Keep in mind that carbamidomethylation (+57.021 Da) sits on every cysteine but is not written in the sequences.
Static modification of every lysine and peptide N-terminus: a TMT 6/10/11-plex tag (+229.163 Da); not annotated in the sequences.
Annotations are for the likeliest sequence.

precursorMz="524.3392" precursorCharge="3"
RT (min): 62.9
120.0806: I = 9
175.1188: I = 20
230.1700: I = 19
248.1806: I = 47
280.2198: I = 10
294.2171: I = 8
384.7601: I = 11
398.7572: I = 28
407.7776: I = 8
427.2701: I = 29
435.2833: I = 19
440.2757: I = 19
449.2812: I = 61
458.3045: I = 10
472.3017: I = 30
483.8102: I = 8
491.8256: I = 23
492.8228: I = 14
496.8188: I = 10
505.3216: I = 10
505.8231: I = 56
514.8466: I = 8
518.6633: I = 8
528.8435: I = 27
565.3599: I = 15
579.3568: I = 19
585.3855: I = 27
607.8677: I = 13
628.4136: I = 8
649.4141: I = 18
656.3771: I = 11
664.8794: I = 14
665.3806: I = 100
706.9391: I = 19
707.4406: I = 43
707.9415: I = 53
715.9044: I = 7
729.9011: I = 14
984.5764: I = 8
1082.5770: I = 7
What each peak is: 175.12 -> y1, 628.41 -> y5, 984.58 -> y8, 294.22 -> b1²⁺, 407.78 -> b3²⁺, 472.30 -> b4²⁺, 528.84 -> b5²⁺, 585.39 -> b6²⁺, 649.41 -> b7²⁺, 518.66 -> parent-NH3³⁺, 230.17 -> cleaved tag
Top candidate: KLNEILQVR (0.99)
Chemical formula: C65[13C]8H129N17[15N]2O18 | Cleavages seen: 7 of 8 | Taxon: Mus musculus | Neutral mass: 1569.996 Da | Stretches of unproven order: L2-N3

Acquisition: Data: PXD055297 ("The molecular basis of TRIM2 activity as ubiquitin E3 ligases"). Species in the dataset: Homo sapiens and Mus musculus. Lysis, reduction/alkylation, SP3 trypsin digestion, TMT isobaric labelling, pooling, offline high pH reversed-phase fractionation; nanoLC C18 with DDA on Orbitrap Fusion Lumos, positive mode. Sample conditions: method: TMT isobaric labelling, high pH reversed-phase fractionation, nanoLC-MS/MS DDA; fraction: fraction 7. Proteolysis was carried out with trypsin. MS/MS fragmentation: HCD.